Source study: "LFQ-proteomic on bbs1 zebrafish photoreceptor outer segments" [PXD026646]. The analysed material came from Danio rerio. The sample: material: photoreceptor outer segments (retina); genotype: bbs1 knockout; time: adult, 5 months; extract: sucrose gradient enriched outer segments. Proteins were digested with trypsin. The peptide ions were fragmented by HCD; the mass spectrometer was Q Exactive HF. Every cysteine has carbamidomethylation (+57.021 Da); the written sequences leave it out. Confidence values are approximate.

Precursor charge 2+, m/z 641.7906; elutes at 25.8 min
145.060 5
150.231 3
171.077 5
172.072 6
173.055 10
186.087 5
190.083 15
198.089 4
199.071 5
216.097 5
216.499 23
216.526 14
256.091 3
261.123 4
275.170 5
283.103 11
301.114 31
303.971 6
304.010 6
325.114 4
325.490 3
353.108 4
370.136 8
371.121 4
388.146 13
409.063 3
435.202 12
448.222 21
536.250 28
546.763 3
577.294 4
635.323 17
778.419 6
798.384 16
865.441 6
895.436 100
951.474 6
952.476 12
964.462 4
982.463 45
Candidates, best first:
* DGQSPYVTCGAK	secure, 99%
Molecular formula: C53H83N15O20S | Monoisotopic mass: 1281.5660 Da | Explained intensity: 72% | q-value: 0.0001 | Source protein: Sodium/potassium-transporting ATPase subunit beta (atp1b2a, A0A8M9PKU7) | Residues: 189-200 | Neutral mass: 1281.567 Da | Order taken from the database: D1-G2, G10-K12
Fragment ions: a2 at 145.060; b2 at 173.055; internal GQ at 186.087; internal QS-H2O at 198.089; internal QS at 216.097; internal PY at 261.123; y3 at 275.170; b3-H2O at 283.103; b3 at 301.114; b4-H2O at 370.136; b4-NH3 at 371.121; b4 at 388.146; y4 at 435.202; y8 2+ at 448.222; y5 at 536.250; y10-H2O 2+ at 546.763; y6 at 635.323; y7 at 798.384; y8 at 895.436; y9-H2O at 964.462; y9 at 982.463